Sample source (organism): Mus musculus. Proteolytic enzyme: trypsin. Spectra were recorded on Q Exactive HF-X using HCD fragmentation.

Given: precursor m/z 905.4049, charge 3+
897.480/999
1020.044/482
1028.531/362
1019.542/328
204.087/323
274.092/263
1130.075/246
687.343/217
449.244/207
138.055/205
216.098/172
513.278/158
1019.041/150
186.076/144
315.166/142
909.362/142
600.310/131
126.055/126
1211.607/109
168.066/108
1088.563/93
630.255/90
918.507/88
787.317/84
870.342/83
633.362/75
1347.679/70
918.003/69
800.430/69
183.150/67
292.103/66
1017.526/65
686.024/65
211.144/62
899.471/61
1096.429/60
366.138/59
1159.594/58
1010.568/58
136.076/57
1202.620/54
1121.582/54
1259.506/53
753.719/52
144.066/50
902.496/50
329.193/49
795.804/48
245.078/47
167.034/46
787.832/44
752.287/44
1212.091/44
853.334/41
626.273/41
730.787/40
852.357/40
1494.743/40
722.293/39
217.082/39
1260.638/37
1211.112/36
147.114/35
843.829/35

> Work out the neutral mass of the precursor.
Taking the proton mass 1.00728 off the m/z and then multiplying by 3 gives 2713.193 Da.

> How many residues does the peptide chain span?
Residues: 24.

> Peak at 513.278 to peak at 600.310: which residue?
Difference 87.032, in line with serine (S) (residue mass 87.032).

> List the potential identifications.
  DEPYNHNPEYEDSNLPLSSPSPGR (99%)

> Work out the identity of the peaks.
136.08 [Imm-Y] | 217.08 [a2] | 245.08 [b2] | 315.17 [internal SNL] | 329.19 [y3] | 449.24 [y9²⁺] | 513.28 [y5] | 600.31 [y6] | 626.27 [internal PYNHN] | 630.26 [b10²⁺] | 687.34 [y7] | 752.29 [b12²⁺] | 795.80 [b13²⁺] | 800.43 [y8] | 843.83 [b14-H2O²⁺] | 870.34 [b7] | 897.48 [y9] | 909.36 [b15²⁺] | 1010.57 [y10] | 1096.43 [b9] | 1259.51 [b10]

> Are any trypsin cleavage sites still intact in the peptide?
The peptide contains none.

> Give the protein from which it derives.
Epidermal growth factor receptor kinase substrate 8-like protein 3 (Eps8l3, Q91WL0), residues 434 to 457.

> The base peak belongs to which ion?
The signal at m/z 897.480 corresponds to y9, namely the last 9 residues (PLSSPSPGR), charge 1+.

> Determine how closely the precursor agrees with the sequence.
Calculated m/z 905.4037 implies an error of +1.3 ppm.